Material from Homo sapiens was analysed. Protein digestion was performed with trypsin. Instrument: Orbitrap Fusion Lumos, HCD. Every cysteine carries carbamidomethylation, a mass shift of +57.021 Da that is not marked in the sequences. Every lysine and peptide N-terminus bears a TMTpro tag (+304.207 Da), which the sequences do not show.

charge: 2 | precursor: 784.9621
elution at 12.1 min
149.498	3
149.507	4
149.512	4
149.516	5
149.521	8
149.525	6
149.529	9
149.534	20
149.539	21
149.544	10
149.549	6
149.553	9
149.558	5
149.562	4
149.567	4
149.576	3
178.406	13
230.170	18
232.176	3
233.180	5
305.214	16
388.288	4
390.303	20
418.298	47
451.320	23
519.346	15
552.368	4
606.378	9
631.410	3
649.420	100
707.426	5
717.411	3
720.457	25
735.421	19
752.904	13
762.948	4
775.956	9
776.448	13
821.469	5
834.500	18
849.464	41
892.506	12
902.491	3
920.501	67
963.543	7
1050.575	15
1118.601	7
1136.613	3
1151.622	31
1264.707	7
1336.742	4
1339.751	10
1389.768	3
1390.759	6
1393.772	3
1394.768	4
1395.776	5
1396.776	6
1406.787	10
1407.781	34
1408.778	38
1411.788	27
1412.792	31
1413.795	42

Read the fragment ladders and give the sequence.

The neutral mass calculated from the precursor m/z 784.9621 and charge 2+ is 1567.910 Da.

y series, reading in from the C-terminus, initial value water plus a proton (19.018):
y1 451.320: +432.302 = K(+304.21)
y2 552.368: +101.048 = T
y3 649.420: +97.052 = P
y4 720.457: +71.037 = A
y5 834.500: +114.043 = N
y6 963.543: +129.043 = E
y7 1050.575: +87.032 = S
y8 1151.622: +101.047 = T
Taking the last y ion from MH+ leaves 417.29 = L/I with the terminal +304.21

The b series is read from the N-terminus and starts from a proton (1.007):
b1 418.298: +417.291 = L/I with the terminal +304.21
b2 519.346: +101.048 = T
b3 606.378: +87.032 = S
b4 735.421: +129.043 = E
b5 849.464: +114.043 = N
b6 920.501: +71.037 = A
b8 1118.601: +198.100 = a gap that may be P + T (this step gives no order)
From the end of the b ladder to the whole peptide (MH+, less water): 432.31 = K(+304.21)

We match the spectrum to ITSENAPTK, calculated mass 1567.907 Da. The mass differences alone cannot distinguish L from I.

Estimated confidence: 99%
Peak labels: 649.420 [y3], 920.501 [b6], 418.298 [b1], 849.464 [b5], 1151.622 [y8], 720.457 [y4], 451.320 [y1], 390.303 [a1], 735.421 [b4], 834.500 [y5], 305.214 [cleaved tag], 519.346 [b2], 1050.575 [y7], 776.448 [prec-17(2+)], 892.506 [a6], 775.956 [prec-18(2+)], 606.378 [b3], 1118.601 [b8], 963.543 [y6], 707.426 [a4], 821.469 [a5], 552.368 [y2], 902.491 [b6-18], 631.410 [y3-18], 717.411 [b4-18]